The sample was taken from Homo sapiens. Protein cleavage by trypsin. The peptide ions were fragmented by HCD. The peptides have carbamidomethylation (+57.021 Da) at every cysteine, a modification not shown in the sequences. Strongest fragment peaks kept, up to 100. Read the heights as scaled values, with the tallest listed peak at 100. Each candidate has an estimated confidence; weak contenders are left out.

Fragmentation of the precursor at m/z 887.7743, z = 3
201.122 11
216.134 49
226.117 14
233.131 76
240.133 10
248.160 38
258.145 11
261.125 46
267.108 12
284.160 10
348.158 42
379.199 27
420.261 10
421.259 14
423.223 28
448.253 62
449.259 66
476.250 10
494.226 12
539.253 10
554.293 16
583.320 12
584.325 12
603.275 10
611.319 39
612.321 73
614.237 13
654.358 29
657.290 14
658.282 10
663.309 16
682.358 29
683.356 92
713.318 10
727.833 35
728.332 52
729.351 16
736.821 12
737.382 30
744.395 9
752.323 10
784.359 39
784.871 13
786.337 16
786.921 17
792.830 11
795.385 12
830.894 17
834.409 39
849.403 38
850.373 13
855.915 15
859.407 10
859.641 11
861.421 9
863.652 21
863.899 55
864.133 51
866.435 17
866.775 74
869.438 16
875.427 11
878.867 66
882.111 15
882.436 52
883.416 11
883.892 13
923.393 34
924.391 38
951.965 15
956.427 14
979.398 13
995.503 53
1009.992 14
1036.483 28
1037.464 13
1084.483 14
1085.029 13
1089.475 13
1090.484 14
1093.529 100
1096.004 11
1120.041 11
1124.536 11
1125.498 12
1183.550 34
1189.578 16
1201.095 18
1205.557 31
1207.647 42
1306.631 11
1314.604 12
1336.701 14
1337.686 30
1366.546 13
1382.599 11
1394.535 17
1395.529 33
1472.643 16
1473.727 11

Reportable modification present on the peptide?
Yes. Modification entry: oxidation on M1.

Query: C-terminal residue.
Lysine, written K.

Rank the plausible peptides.
  M[Oxidation]ISKPADSQDVHELVLSKEDFEK 0.99

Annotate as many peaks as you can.
* 423.223 = y3
* 795.385 = y6
* 882.436 = y7
* 995.503 = y8
* 1207.647 = y10
* 1336.701 = y11
* 737.382 = y12(2+)
* 786.921 = y13(2+)
* 951.965 = y16(2+)
* 1093.529 = y19(2+)
* 1201.095 = y21(2+)
* 261.125 = b2
* 348.158 = b3
* 476.250 = b4
* 1089.475 = b10
* 663.309 = b12(2+)
* 727.833 = b13(2+)
* 784.359 = b14(2+)
* 1120.041 = b20(2+)
* 258.145 = y2-H2O
* 1036.483 = y18-NH3(2+)
* 1085.029 = y19-NH3(2+)
* 284.160 = b3-CH4SO
* 233.131 = a2
* 866.435 = p-CH4SO(3+)
* 882.111 = p-NH3(3+)
* 614.237 = internal-PADSQD
* 728.332 = b13(2+) iso1
* 1090.484 = b10 iso1

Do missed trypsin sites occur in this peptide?
The peptide has 1, after K18.

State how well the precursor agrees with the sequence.
Expected m/z 887.7741; deviation +0.3 ppm.

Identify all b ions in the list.
b2, b3, b4, b10, b12, b13, b14 and b20.